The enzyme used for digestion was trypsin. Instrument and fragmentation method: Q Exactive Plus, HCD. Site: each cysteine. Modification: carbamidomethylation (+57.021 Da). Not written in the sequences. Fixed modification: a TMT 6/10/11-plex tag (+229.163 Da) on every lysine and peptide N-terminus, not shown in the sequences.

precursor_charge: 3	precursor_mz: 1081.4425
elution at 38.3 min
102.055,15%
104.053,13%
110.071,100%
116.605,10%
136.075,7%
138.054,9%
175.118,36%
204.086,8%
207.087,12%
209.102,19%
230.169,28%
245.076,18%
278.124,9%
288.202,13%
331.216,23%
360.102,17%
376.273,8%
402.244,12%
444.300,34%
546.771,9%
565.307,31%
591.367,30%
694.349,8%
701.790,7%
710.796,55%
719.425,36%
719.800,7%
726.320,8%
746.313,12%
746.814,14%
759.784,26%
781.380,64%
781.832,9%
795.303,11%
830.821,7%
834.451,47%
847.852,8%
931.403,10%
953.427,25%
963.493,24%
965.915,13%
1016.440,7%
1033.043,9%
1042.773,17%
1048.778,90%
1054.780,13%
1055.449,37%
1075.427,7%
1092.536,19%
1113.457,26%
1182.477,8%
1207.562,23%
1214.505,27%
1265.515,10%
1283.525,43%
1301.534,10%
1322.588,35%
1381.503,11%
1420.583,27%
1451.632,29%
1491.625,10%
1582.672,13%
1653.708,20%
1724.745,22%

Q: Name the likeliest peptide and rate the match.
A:
#1 TLFQDEEDDEMAAHS[Phospho]TCGDSEYNLR (prob. 0.98)

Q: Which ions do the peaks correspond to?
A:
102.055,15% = immonium E
104.053,13% = immonium M
110.071,100% = immonium H
116.605,10% = unassigned
136.075,7% = immonium Y
138.054,9% = unassigned
175.118,36% = y1+
204.086,8% = unassigned
207.087,12% = unassigned
209.102,19% = int. AH
230.169,28% = whole tag
245.076,18% = int. DE
278.124,9% = unassigned
288.202,13% = y2+
331.216,23% = b1+
360.102,17% = int. EDD
376.273,8% = unassigned
402.244,12% = y3+
444.300,34% = b2+
546.771,9% = unassigned
565.307,31% = y4+
591.367,30% = b3+
694.349,8% = y5+
701.790,7% = unassigned
710.796,55% = y12-H3PO4++
719.425,36% = b4+
719.800,7% = unassigned
726.320,8% = unassigned
746.313,12% = y13-H3PO4++
746.814,14% = y13-H3PO4++ M+1
759.784,26% = y12++
781.380,64% = y6+
781.832,9% = y14-H3PO4++
795.303,11% = y13++
830.821,7% = y14++
834.451,47% = b5+
847.852,8% = unassigned
931.403,10% = b14++
953.427,25% = y8+
963.493,24% = b6+
965.915,13% = b15-H3PO4++
1016.440,7% = b16-H3PO4++
1033.043,9% = unassigned
1042.773,17% = unassigned
1048.778,90% = parent-H3PO4+++
1054.780,13% = unassigned
1055.449,37% = unassigned
1075.427,7% = parent-H2O+++
1092.536,19% = b7+
1113.457,26% = y9+
1182.477,8% = b19-H3PO4++
1207.562,23% = b8+
1214.505,27% = y10+
1265.515,10% = unassigned
1283.525,43% = y11-H3PO4+
1301.534,10% = unassigned
1322.588,35% = b9+
1381.503,11% = y11+
1420.583,27% = y12-H3PO4+
1451.632,29% = b10+
1491.625,10% = y13-H3PO4+
1582.672,13% = b11+
1653.708,20% = b12+
1724.745,22% = b13+

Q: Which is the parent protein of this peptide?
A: Lamin A (lmna, B3DKC5), residues 564 to 588.

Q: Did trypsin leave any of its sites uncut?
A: It has none.

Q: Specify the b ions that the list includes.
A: b1, b2, b3, b4, b5, b6, b7, b8, b9, b10, b11, b12, b13 and b14.